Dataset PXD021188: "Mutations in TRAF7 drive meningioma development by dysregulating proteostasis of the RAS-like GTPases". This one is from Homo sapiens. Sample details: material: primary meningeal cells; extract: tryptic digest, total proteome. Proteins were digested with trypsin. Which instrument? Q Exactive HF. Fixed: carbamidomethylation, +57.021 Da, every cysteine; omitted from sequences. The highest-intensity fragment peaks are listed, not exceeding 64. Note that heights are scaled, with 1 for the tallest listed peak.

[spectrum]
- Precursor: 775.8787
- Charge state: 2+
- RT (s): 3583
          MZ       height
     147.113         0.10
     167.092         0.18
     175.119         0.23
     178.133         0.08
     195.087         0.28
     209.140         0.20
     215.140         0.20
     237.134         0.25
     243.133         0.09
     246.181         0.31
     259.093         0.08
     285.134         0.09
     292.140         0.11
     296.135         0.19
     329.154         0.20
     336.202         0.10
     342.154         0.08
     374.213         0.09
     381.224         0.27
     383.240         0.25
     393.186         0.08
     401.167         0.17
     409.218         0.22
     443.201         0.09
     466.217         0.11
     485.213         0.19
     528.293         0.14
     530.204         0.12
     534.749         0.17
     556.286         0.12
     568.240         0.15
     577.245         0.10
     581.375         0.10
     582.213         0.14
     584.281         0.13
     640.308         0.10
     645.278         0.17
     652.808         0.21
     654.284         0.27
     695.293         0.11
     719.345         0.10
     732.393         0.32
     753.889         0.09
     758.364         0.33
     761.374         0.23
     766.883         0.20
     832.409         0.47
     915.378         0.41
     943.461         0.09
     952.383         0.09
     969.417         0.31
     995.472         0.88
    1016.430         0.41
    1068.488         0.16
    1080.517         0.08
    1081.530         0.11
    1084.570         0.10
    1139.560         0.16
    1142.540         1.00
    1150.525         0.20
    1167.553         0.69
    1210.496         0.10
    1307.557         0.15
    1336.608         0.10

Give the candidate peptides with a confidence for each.
ITGHFYACQVAQR (99%)

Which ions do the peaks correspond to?
- y(9), 1142.54
- y(8), 995.47
- y(7), 832.41
- a(4), 381.22
- y(1), 175.12
- y(6), 761.37
- b(4), 409.22
- prec-H2O^2, 766.88
- b(2), 215.14
- TGH internal, 296.14
- a(5), 528.29
- b(5), 556.29
- y(11), 1336.61
- y(10)^2, 640.31
- b(6), 719.35
- y(3), 374.21
- TGHF internal, 443.20
- GHF internal, 342.15

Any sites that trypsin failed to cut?
No, none.

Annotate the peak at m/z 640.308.
The ion at m/z 640.308 is y(10)^2, corresponding to the last 10 residues (HFYACQVAQR), charge 2+.

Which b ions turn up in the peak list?
b2, b4, b5 and b6.